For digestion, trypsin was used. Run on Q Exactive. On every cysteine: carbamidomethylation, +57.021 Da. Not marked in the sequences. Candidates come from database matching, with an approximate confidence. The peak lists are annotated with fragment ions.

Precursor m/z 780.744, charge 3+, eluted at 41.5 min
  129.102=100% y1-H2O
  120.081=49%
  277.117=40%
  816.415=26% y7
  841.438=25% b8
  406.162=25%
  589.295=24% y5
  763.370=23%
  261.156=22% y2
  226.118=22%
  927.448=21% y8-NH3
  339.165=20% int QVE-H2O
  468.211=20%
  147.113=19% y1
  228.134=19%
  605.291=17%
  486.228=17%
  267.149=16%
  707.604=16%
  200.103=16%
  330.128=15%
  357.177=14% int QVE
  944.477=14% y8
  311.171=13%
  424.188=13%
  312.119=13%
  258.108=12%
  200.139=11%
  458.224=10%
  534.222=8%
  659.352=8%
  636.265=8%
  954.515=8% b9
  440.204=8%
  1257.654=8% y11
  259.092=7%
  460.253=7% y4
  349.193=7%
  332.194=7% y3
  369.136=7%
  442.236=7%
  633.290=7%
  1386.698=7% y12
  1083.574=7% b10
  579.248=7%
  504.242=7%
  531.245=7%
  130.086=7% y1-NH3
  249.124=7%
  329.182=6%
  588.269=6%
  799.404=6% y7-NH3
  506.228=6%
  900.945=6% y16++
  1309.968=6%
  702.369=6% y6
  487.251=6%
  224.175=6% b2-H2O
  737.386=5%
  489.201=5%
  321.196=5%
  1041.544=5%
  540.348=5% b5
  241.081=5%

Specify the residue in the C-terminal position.
It is lysine (K).

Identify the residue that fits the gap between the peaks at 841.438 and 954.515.
For a gap of 113.077, the match is leucine or isoleucine (L/I), with residue mass 113.084.

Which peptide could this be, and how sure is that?
KLAQVEGDLEANKQNLEQANK
Assignment confidence: 99%

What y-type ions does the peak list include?
y1, y2, y3, y4, y5, y6, y7, y8, y11, y12 and y16.